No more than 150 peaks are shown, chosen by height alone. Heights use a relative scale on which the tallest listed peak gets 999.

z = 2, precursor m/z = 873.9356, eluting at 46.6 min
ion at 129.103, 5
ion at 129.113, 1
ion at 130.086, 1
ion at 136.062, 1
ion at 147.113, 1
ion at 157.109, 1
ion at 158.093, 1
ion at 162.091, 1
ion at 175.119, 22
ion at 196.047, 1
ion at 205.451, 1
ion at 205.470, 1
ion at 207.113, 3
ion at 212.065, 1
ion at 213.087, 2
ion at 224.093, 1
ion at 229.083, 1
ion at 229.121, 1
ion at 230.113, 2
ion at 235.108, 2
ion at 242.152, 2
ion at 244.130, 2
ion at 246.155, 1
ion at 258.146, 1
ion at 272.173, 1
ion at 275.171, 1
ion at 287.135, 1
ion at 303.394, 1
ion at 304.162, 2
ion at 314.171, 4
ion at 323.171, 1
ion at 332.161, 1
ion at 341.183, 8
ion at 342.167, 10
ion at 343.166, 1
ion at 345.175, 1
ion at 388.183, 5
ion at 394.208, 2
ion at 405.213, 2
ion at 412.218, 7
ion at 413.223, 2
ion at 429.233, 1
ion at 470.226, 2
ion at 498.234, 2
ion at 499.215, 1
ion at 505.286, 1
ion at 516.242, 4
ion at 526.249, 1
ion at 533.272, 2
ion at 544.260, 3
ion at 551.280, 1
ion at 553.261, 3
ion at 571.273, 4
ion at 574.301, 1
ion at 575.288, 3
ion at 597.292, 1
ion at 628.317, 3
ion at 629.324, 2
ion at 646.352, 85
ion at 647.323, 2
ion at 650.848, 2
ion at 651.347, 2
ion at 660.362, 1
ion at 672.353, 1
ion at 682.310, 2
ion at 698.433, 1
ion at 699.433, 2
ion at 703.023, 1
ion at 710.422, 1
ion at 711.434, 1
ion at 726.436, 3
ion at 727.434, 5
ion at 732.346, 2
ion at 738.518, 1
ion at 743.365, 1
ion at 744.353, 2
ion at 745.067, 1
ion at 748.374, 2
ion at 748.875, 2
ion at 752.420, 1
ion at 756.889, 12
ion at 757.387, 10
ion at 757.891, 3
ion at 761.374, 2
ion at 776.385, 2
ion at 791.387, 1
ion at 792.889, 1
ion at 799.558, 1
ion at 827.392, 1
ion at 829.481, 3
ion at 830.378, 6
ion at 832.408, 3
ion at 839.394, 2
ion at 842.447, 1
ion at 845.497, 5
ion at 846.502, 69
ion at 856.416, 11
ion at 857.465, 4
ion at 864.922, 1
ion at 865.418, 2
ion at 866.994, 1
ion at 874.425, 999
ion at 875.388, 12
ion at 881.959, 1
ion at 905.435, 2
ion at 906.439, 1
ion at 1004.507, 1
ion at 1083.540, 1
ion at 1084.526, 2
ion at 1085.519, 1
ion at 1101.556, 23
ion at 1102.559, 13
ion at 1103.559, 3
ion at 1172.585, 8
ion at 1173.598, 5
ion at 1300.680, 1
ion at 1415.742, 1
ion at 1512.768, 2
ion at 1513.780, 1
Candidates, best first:
1. SFPDKAPVNGTEQTQK [secure, 99%]
Molecular formula: C75H119N21O27
Monoisotopic mass: 1745.8584 Da
Share of listed intensity explained: 10%
Cleavages seen: 10 of 15
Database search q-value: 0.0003
From protein: Tight junction protein 1 (TJP1, Q07157)
Protein's organism: Homo sapiens
Observed mass: 1745.857 Da
Order taken from the database: S1-F2, G10-T14
Ion assignments: {"129.103": "y1-H2O+", "130.086": "y1-NH3+", "147.113": "y1+", "207.113": "a2+", "235.108": "b2+", "258.146": "y2-NH3+", "275.171": "y2+", "304.162": "a3+", "332.161": "b3+", "341.183": "int(PDK)", "412.218": "int(PDKA)", "413.223": "int(PDKA) isotope", "470.226": "b9-NH3++", "551.280": "y10++", "575.288": "b5+", "628.317": "b6-H2O+", "629.324": "b6-H2O+ isotope", "650.848": "y12++", "651.347": "y12++ isotope", "743.365": "b7+", "748.374": "y14-NH3++", "748.875": "y14-NH3++ isotope", "756.889": "y14++", "757.387": "y14++ isotope", "757.891": "y14++ 2nd isotope", "791.387": "y7+", "842.447": "b8+", "864.922": "precursor-H2O++", "865.418": "precursor-NH3++", "905.435": "y8+", "906.439": "y8+ isotope", "1004.507": "y9+", "1083.540": "y10-H2O+", "1084.526": "y10-NH3+", "1101.556": "y10+", "1102.559": "y10+ isotope", "1103.559": "y10+ 2nd isotope", "1172.585": "y11+", "1173.598": "y11+ isotope", "1300.680": "y12+", "1512.768": "y14+", "1513.780": "y14+ isotope"}

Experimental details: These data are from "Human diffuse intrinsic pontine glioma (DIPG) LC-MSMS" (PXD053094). The sample is from Homo sapiens. The sample: material: anti-Flag immunoprecipitate from whole-cell lysate; extract: Flag affinity pull-down, SDS-PAGE gel bands. For digestion, trypsin was used. Which instrument and fragmentation? Q Exactive HF and HCD.